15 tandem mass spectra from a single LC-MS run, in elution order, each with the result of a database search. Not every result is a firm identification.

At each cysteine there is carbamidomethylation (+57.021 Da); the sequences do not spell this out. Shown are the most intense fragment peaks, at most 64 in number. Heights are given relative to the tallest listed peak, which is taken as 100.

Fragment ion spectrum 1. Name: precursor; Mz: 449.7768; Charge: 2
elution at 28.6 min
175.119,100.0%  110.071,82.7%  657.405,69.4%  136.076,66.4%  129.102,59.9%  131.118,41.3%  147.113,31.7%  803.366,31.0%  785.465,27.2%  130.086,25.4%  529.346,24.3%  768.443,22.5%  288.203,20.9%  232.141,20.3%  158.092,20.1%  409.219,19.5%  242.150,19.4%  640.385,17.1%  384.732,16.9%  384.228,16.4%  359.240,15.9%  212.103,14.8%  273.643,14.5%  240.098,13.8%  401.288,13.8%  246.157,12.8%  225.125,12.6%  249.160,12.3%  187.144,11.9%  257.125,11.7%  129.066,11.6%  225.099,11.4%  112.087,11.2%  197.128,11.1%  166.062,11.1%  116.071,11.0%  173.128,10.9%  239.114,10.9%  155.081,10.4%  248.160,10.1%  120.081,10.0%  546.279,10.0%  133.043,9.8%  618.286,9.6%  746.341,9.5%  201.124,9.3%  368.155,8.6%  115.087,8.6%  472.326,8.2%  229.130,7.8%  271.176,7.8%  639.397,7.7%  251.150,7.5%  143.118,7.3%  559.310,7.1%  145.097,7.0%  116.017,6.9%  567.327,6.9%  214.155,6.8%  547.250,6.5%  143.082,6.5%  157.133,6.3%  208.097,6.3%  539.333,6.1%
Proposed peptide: IQQQIIR
ID confidence: strong
Next best: none found
Modifications: none | Calculated monoisotopic mass: 897.5396 Da | Precursor neutral mass: 897.539 Da
Ions assigned: 112.087 = imm(R-NH3), 158.092 = y1-NH3, 175.119 = y1, 214.155 = a2, 225.125 = b2-NH3, 242.150 = b2, 271.176 = y2-NH3, 288.203 = y2, 401.288 = y3, 529.346 = y4, 640.385 = y5-NH3, 657.405 = y5, 768.443 = y6-NH3, 785.465 = y6

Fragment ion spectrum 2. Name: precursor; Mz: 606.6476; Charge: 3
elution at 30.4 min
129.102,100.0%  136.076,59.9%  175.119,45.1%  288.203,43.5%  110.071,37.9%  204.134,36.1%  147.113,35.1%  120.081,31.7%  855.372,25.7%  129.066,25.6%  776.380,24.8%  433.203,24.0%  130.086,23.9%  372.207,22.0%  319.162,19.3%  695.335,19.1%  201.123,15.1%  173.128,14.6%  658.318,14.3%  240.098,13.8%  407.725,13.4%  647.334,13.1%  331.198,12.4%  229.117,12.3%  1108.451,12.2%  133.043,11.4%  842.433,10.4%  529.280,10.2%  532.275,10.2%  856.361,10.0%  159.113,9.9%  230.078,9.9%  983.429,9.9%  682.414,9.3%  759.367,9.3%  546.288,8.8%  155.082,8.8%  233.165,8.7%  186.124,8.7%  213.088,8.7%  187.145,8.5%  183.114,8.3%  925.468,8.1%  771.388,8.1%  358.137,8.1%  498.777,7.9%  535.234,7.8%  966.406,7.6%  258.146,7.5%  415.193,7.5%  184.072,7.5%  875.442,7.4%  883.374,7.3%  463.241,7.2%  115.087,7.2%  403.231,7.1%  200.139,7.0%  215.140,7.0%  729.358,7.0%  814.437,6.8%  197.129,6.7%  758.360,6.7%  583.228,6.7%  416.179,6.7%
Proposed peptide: unassigned
Precursor neutral mass: 1816.921 Da
Several fragments fit a peptide of similar m/z: NDQCYEDIR, 2+, precursor 606.75. Ions: 175.119 = y1, 230.078 = b2, 288.203 = y2, 358.137 = b3, 403.231 = y3, 532.275 = y4, 695.335 = y5, 855.372 = y6, 983.429 = y7

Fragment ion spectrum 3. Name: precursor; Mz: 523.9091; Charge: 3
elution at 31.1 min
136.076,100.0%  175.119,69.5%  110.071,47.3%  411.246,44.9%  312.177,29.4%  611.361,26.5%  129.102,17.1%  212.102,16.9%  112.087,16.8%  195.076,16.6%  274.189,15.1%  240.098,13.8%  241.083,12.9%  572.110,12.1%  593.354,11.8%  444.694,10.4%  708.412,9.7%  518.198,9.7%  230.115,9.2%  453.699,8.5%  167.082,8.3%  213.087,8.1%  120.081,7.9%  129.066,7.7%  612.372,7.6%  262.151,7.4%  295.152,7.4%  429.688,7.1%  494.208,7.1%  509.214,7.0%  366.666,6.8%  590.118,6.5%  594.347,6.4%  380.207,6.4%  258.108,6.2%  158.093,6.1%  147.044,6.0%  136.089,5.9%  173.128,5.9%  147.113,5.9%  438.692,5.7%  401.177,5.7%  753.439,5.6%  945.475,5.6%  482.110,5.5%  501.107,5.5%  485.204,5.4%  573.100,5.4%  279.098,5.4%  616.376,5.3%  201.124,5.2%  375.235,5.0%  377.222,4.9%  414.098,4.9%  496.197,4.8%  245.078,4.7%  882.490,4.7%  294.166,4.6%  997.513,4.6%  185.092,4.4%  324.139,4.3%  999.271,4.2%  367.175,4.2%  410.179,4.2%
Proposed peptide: not identified
Precursor neutral mass: 1568.705 Da

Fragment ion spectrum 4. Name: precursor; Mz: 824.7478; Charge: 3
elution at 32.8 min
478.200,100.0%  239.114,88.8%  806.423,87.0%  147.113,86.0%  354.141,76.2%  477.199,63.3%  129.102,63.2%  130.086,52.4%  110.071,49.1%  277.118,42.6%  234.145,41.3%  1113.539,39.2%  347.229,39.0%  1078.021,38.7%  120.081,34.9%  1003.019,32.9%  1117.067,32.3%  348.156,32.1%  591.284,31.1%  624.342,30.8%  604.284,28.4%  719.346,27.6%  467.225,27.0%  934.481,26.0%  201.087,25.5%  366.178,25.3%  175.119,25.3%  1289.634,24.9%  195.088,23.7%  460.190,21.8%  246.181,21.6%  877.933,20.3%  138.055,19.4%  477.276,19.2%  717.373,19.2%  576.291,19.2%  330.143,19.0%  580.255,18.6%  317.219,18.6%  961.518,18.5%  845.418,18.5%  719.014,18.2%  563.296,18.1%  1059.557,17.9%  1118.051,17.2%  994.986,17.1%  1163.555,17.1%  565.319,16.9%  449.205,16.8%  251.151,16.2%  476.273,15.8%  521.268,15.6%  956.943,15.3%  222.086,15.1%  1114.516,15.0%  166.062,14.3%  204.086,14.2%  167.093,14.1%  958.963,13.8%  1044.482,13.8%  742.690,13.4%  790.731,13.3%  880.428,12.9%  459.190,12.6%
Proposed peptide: no confident match
Precursor neutral mass: 2471.222 Da
Several fragments fit a peptide of similar m/z: THDLHIQSHISENRDEIEAVK, 3+, precursor 824.42. Ions: 147.113 = y1, 239.114 = b2, 246.181 = y2, 317.219 = y3, 354.141 = b3, 467.225 = b4, 604.284 = b5, 717.373 = b6, 1289.634 = y11

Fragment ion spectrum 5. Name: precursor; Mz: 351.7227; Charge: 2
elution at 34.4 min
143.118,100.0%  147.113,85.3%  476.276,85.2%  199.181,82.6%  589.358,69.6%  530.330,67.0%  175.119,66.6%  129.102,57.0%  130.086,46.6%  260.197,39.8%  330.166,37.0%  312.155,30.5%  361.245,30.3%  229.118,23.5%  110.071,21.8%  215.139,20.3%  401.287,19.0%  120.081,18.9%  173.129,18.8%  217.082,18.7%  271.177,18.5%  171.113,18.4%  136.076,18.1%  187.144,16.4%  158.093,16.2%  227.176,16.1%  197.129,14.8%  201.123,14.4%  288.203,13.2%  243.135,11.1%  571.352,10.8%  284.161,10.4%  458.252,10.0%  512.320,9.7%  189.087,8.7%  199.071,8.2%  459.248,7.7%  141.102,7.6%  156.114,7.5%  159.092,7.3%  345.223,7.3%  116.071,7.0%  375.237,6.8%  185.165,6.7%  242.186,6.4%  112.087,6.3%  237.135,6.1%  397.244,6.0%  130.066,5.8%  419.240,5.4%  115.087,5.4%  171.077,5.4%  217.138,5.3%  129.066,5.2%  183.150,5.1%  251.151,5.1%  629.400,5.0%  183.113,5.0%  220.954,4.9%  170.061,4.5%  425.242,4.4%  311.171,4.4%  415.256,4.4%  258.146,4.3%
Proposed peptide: unassigned
Precursor neutral mass: 701.431 Da

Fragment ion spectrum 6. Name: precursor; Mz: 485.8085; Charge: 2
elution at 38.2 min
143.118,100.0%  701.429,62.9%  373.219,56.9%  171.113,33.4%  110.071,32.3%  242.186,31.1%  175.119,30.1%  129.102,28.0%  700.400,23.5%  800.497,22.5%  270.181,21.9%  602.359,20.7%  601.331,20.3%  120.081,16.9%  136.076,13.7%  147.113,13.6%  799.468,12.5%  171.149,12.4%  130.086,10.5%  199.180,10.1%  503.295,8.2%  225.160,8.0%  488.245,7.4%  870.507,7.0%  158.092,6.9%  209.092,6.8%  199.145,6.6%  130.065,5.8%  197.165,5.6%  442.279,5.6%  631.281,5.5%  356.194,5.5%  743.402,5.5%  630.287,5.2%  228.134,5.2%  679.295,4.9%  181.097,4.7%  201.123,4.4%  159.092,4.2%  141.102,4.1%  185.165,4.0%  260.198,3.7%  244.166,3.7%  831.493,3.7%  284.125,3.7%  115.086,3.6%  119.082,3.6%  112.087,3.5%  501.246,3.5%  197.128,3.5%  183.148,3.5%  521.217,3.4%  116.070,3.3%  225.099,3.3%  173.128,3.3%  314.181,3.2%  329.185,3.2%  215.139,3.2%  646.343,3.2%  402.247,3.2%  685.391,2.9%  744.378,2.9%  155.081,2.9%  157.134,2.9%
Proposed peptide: KLKDPTLR
ID confidence: very weak
Next best: none found
Precursor neutral mass: 969.602 Da
Ions assigned: 112.087 = imm(R-NH3), 158.092 = y1-NH3, 175.119 = y1, 225.160 = b2-NH3, 242.186 = b2, 601.331 = y5

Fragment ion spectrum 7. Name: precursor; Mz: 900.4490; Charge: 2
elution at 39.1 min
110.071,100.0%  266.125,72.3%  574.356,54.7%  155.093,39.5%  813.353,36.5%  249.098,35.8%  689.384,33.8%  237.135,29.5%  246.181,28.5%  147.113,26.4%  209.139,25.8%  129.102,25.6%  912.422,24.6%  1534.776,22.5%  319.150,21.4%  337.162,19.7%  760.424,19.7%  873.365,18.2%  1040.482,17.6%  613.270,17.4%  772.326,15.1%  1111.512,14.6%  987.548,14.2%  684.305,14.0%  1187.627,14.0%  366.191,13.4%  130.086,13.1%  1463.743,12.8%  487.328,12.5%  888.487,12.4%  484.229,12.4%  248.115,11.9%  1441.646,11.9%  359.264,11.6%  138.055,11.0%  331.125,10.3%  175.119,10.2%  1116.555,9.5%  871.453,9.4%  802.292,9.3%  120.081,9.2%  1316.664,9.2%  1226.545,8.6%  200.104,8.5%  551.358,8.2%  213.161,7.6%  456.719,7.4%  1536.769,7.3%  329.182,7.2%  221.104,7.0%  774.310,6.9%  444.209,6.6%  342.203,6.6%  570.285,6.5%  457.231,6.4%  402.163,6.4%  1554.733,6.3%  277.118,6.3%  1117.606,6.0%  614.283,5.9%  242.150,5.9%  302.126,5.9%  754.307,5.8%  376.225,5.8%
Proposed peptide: not identified
Precursor neutral mass: 1798.883 Da

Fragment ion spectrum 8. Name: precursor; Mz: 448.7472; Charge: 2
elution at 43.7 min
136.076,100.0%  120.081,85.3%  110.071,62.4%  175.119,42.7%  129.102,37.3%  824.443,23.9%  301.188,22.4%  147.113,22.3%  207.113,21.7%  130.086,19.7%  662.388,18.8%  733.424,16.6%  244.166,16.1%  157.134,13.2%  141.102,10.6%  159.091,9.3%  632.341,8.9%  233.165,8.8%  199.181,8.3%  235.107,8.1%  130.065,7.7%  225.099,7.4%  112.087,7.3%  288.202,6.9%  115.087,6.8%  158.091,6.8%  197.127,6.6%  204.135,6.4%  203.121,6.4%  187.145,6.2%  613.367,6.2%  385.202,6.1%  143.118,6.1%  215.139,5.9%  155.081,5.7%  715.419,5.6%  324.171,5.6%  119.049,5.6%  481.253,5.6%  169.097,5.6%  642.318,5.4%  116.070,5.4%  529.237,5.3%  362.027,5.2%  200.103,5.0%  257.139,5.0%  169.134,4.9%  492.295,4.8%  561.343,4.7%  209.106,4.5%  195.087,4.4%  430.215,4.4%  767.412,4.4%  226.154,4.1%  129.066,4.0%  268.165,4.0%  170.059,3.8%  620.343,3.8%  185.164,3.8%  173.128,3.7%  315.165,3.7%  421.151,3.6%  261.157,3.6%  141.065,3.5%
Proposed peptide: YAGLTFPK
ID confidence: weak
Next best: none found
Precursor neutral mass: 895.480 Da
Ions assigned: 120.081 = imm(F), 129.102 = y1-H2O, 130.086 = y1-NH3, 136.076 = imm(Y), 147.113 = y1, 207.113 = a2, 226.154 = y2-H2O, 235.107 = b2, 244.166 = y2, 662.388 = y6, 715.419 = y7-H2O, 733.424 = y7

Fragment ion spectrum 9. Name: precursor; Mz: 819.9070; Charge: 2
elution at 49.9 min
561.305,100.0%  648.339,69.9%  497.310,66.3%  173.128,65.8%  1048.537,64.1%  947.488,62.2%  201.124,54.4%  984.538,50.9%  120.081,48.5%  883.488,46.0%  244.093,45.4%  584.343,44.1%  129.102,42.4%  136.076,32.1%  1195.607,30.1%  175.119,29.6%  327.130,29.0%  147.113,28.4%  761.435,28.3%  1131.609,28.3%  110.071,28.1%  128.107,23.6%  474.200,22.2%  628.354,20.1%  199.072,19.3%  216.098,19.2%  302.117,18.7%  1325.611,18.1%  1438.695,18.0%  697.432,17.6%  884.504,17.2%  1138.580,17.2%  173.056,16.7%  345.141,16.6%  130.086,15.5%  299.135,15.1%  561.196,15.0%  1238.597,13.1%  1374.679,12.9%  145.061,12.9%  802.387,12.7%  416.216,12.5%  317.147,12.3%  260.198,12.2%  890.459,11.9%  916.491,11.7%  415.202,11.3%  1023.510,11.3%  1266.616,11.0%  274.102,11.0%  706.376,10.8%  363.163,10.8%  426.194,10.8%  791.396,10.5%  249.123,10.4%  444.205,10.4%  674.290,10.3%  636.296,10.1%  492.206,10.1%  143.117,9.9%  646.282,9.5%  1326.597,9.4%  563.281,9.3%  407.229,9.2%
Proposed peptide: unassigned
Precursor neutral mass: 1637.799 Da

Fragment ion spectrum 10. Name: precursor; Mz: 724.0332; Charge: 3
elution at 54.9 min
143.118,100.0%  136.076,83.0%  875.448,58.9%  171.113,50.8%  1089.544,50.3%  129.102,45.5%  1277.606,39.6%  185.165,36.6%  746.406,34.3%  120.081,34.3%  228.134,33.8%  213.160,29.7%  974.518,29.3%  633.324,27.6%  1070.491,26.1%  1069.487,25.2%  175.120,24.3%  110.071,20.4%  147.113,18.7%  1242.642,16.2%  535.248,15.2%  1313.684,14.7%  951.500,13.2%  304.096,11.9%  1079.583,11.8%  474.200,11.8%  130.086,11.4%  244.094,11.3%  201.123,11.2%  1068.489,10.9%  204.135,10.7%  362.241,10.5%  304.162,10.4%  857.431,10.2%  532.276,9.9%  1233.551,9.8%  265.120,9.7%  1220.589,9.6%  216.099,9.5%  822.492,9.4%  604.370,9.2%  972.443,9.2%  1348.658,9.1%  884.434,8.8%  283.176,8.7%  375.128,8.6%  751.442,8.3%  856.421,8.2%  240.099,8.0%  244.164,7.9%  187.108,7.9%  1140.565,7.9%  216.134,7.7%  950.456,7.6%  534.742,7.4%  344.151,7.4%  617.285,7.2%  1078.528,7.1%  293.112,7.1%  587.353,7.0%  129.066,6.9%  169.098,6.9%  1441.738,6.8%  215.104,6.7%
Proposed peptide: no peptide assigned
Precursor neutral mass: 2169.078 Da
Several fragments fit a peptide of similar m/z: VAGMDVELTVEER, 2+, precursor 724.36. Ions: 171.113 = b2, 175.120 = y1, 228.134 = b3, 304.162 = y2, 474.200 = b5, 532.276 = y4, 633.324 = y5, 746.406 = y6, 875.448 = y7, 974.518 = y8, 1089.544 = y9, 1220.589 = y10, 1277.606 = y11

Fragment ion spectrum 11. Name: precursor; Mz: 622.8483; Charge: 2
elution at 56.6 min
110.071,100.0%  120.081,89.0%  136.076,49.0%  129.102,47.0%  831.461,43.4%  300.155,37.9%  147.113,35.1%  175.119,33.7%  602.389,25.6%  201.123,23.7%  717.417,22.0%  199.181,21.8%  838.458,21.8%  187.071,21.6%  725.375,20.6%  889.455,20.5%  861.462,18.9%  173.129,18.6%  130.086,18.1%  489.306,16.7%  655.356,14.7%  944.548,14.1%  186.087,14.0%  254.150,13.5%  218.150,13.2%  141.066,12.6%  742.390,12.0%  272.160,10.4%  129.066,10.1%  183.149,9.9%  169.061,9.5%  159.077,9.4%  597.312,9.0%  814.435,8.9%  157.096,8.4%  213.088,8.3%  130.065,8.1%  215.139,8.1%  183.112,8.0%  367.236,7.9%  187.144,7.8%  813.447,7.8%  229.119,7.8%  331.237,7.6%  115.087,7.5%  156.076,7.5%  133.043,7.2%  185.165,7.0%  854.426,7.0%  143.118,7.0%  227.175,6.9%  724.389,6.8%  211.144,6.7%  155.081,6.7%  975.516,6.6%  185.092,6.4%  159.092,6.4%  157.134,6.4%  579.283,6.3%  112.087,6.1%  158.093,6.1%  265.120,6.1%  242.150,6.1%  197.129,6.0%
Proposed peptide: unknown
Precursor neutral mass: 1243.682 Da
Several fragments fit a peptide of similar m/z: RAQLADSFHLQQFFR, 3+, precursor 621.99. Ions: 175.119 = y1, 597.312 = y4, 655.356 = b6, 725.375 = y5, 838.458 = y6, 889.455 = b8, 975.516 = y7

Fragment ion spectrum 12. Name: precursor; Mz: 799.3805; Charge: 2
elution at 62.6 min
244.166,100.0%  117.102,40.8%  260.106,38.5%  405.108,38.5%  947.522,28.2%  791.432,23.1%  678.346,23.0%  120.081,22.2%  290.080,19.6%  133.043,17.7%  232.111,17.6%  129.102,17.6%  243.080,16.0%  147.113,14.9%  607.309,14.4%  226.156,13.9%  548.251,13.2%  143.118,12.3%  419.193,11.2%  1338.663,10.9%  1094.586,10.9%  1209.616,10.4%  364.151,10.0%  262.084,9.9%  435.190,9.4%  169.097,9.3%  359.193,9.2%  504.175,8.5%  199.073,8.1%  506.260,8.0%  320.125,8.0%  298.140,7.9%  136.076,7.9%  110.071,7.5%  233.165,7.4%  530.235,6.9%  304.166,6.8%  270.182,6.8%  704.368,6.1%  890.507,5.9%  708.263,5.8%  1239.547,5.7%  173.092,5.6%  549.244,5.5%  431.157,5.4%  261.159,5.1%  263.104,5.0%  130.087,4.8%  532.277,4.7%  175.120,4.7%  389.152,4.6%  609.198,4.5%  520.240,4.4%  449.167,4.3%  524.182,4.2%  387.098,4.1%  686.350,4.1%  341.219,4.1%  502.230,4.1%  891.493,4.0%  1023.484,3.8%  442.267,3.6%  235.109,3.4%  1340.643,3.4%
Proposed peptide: unassigned
Precursor neutral mass: 1596.746 Da

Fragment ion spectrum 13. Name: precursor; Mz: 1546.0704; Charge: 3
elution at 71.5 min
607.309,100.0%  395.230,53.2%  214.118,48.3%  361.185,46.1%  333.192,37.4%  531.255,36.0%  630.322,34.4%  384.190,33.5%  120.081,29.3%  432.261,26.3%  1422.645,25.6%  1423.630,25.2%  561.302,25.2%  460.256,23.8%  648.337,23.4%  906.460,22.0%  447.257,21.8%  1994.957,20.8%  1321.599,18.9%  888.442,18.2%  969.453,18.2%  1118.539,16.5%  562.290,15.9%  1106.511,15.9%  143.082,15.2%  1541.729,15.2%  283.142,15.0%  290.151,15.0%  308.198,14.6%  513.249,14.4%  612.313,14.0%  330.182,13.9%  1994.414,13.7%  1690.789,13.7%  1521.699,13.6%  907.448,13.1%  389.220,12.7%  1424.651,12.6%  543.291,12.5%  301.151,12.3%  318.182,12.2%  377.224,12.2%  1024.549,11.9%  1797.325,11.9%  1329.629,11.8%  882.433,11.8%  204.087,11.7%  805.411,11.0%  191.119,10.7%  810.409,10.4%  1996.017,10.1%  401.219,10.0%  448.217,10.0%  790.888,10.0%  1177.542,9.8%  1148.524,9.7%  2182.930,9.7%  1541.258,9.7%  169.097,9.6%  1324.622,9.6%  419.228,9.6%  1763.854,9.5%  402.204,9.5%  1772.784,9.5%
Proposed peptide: no reliable match
Precursor neutral mass: 4635.189 Da

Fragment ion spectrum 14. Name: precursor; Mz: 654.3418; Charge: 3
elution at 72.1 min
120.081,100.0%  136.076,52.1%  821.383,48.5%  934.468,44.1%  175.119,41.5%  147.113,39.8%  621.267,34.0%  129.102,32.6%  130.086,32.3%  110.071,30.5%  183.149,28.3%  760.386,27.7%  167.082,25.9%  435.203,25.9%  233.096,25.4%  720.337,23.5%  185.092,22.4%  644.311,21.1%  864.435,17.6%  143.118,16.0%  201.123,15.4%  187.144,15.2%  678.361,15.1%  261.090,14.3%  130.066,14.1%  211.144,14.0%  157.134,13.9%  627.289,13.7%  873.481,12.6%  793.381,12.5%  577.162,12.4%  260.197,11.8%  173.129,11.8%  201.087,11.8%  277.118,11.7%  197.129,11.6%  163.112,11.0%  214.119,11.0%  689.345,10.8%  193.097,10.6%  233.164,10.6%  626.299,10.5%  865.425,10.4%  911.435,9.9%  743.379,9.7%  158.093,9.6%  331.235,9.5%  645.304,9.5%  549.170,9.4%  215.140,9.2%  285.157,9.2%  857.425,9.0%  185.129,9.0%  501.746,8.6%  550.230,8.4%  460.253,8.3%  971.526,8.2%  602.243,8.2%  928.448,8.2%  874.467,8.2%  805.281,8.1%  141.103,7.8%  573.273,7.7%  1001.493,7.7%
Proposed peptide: GQAILNYQNDVLELNTR
ID confidence: very weak
Next best: none found
Precursor neutral mass: 1960.004 Da
Ions assigned: 136.076 = imm(Y), 158.093 = a2, 175.119 = y1, 743.379 = b7-NH3, 760.386 = b7
Probably co-isolated: QMAEIAVNAVLTVADMER, 3+, precursor 654.33. Ions: 435.203 = y3, 550.230 = y4, 573.273 = b5, 621.267 = y5, 644.311 = b6, 720.337 = y6, 821.383 = y7, 934.468 = y8

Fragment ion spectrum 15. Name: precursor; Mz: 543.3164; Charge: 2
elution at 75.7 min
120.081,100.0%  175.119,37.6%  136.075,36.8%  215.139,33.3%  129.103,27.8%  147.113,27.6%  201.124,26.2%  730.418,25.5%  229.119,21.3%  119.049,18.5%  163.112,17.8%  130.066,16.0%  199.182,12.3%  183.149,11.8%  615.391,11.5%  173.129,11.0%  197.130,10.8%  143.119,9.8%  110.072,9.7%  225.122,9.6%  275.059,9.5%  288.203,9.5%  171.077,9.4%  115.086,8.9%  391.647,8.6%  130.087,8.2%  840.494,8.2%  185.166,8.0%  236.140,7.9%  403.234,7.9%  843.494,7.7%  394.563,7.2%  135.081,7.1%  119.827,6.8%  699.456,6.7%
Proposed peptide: unknown
Precursor neutral mass: 1084.618 Da

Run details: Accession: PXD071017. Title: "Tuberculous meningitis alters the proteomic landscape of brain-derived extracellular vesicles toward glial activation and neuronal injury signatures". The sample originates from Oryctolagus cuniculus. Brain tissue EVs isolated by differential centrifugation and size exclusion chromatography; SDS solubilization, trypsin/LysC digestion, C18 desalting; nanoLC-MS/MS on Orbitrap Exploris 240, 110 min gradient, label-free. Digest: trypsin. Measured on Orbitrap Exploris 240.